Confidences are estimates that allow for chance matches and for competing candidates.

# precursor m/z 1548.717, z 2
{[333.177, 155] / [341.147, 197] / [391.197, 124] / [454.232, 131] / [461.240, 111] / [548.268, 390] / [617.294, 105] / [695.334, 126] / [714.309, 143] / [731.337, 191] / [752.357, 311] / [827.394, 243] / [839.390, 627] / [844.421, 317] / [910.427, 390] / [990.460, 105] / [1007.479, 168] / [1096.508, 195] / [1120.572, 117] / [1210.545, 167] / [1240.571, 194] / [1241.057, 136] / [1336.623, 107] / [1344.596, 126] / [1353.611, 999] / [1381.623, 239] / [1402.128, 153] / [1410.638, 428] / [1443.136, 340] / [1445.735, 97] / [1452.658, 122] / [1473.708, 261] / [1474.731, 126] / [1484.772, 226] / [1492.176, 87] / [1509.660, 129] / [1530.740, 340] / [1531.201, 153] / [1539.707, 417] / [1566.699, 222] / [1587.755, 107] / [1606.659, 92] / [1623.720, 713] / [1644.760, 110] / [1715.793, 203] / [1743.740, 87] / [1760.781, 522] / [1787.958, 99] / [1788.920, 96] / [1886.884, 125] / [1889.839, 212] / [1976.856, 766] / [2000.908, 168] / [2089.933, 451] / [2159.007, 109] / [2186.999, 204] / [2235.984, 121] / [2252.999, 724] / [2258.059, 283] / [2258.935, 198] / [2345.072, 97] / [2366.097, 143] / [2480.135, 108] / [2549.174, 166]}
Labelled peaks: 333.177 = y3 | 341.147 = int(NPE) | 391.197 = b3 | 454.232 = int(PENI) | 461.240 = y4 | 548.268 = y5 | 617.294 = b5 | 695.334 = y6 | 714.309 = b6-17 | 731.337 = b6 | 752.357 = y7 | 827.394 = b7-17 | 839.390 = y8 | 844.421 = b7 | 910.427 = y9 | 990.460 = b8-17 | 1007.479 = b8 | 1096.508 = y10 | 1120.572 = b9 | 1210.545 = y11 | 1240.571 = y24^2 | 1336.623 = b11 | 1344.596 = y26-18^2 | 1353.611 = y26^2 | 1381.623 = y13 | 1402.128 = b27-18^2 | 1410.638 = y27^2 | 1452.658 = y14 | 1473.708 = b12 | 1492.176 = y28^2 | 1509.660 = y15 | 1530.740 = b13 | 1539.707 = p-18^2 | 1566.699 = y16 | 1587.755 = b14 | 1623.720 = y17 | 1644.760 = b15 | 1715.793 = b16 | 1743.740 = y18-17 | 1760.781 = y18 | 1886.884 = b18 | 1889.839 = y19 | 1976.856 = y20 | 2000.908 = b19 | 2089.933 = y21 | 2159.007 = a20 | 2186.999 = b20 | 2235.984 = y22-17 | 2252.999 = y22 | 2258.059 = b21 | 2345.072 = b22 | 2366.097 = y23 | 2480.135 = y24 | 2549.174 = b24
Assignment: LYNPENIYLSEHGGGAGNNWASGFSQGEK
Estimated probability: 99%
Modified residues: none; Chemical formula: C136H194N38O46; Calculated monoisotopic mass: 3095.4009 Da; Intensity explained: 90%; Backbone bonds with an ion: 24 of 28; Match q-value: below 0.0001; Stretches of unproven order: P4-E5, G17-N18, G27-K29

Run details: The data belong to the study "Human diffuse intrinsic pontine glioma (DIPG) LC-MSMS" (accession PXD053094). Origin (species): Homo sapiens. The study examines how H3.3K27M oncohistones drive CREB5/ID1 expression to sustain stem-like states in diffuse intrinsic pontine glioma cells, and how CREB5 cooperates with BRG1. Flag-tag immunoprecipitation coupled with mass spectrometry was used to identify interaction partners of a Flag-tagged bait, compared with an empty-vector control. Proteins were digested with trypsin. Instrument and fragmentation method: Q Exactive HF, HCD.